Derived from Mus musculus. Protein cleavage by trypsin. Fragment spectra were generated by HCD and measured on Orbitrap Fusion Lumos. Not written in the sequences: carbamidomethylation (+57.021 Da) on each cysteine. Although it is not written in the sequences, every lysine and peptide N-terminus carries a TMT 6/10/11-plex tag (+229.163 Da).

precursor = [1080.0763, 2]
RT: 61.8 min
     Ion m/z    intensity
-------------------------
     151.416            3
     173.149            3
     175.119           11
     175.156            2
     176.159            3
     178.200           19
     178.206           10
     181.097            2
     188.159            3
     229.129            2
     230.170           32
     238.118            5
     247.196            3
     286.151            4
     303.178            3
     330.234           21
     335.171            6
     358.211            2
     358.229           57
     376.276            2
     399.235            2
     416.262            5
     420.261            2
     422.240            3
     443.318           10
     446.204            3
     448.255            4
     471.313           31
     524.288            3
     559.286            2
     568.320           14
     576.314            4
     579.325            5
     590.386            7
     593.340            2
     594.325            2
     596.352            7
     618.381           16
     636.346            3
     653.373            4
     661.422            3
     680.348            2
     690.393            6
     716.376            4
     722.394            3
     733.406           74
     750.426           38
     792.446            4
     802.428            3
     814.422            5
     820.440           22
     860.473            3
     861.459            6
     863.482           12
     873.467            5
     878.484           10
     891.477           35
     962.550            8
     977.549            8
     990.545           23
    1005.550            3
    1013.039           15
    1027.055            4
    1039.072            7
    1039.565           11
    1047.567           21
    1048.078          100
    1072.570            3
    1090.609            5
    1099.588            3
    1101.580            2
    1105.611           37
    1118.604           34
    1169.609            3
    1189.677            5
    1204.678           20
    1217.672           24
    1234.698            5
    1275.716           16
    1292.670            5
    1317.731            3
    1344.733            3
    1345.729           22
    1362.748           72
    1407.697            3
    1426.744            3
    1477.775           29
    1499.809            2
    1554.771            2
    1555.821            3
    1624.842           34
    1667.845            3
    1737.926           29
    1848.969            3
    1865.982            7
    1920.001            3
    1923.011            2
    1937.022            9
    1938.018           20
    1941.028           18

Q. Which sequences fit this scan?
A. QLFDSAVGAVQPGPM[Oxidation]LQR
Match probability: 99%

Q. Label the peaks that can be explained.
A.
* 175.12 = y1
* 303.18 = y2
* 416.26 = y3
* 814.42 = y7
* 1169.61 = y11
* 1426.74 = y14
* 358.23 = b1
* 471.31 = b2
* 618.38 = b3
* 733.41 = b4
* 820.44 = b5
* 891.48 = b6
* 990.55 = b7
* 1047.57 = b8
* 1118.60 = b9
* 1217.67 = b10
* 1345.73 = b11
* 1499.81 = b13
* 286.15 = y2-17
* 399.24 = y3-17
* 596.35 = y5-64
* 653.37 = y6-64
* 750.43 = y7-64
* 878.48 = y8-64
* 977.55 = y9-64
* 1105.61 = y11-64
* 1204.68 = y12-64
* 1275.72 = y13-64
* 1362.75 = y14-64
* 1477.78 = y15-64
* 1624.84 = y16-64
* 1737.93 = y17-64
* 716.38 = b4-17
* 802.43 = b5-18
* 873.47 = b6-18
* 1101.58 = b9-17
* 330.23 = a1
* 443.32 = a2
* 590.39 = a3
* 792.45 = a5
* 863.48 = a6
* 962.55 = a7
* 1090.61 = a9
* 1189.68 = a10
* 1317.73 = a11
* 1048.08 = precursor-64(2+)
* 230.17 = whole tag

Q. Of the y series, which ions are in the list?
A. y1, y2, y3, y7, y11 and y14.

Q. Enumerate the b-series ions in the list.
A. b1, b2, b3, b4, b5, b6, b7, b8, b9, b10, b11 and b13.